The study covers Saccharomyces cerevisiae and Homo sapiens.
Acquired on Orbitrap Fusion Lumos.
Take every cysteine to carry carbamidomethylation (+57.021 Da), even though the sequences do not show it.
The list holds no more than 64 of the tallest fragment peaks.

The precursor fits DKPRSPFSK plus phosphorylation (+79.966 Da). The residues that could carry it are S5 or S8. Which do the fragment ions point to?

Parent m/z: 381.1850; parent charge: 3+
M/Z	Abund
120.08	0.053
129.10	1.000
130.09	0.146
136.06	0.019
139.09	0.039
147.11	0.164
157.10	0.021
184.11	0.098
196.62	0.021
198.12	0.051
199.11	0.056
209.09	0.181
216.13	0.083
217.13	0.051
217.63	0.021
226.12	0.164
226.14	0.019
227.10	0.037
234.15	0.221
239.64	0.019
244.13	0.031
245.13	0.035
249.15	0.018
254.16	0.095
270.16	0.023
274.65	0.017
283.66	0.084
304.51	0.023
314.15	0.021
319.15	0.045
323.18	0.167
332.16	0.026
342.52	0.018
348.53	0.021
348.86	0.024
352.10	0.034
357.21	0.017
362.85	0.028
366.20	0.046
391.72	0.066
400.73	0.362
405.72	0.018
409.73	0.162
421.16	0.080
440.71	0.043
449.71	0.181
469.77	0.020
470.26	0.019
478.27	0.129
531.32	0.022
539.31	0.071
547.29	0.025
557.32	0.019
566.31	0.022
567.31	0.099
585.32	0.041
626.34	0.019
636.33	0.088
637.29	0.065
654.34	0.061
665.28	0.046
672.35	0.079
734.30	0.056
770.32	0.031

y2 at 234.15, y4++ at 239.64 and y4 at 478.27 can be explained by S5 but not by S8. The modification is assigned to S5: DKPRS(ph)PFSK.

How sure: high
Interpreted peaks:
120.08 → Imm-F
129.10 → y1-H2O
130.09 → y1-NH3
147.11 → y1
216.13 → a2
226.12 → b2-H2O
227.10 → b2-NH3
234.15 → y2
239.64 → y4++
244.13 → b2
249.15 → b4++
283.66 → b5-H3PO4++
314.15 → int PFS-H2O
332.16 → int PFS
348.53 → parent-H3PO4+++
348.86 → parent-H3PO4+++ iso1
400.73 → y7-H3PO4++
405.72 → b7-H3PO4++
421.16 → int PRS(ph)
440.71 → y7-H2O++
449.71 → y7++
478.27 → y4
547.29 → y5-H3PO4
566.31 → b5-H3PO4
665.28 → int PRS(ph)PF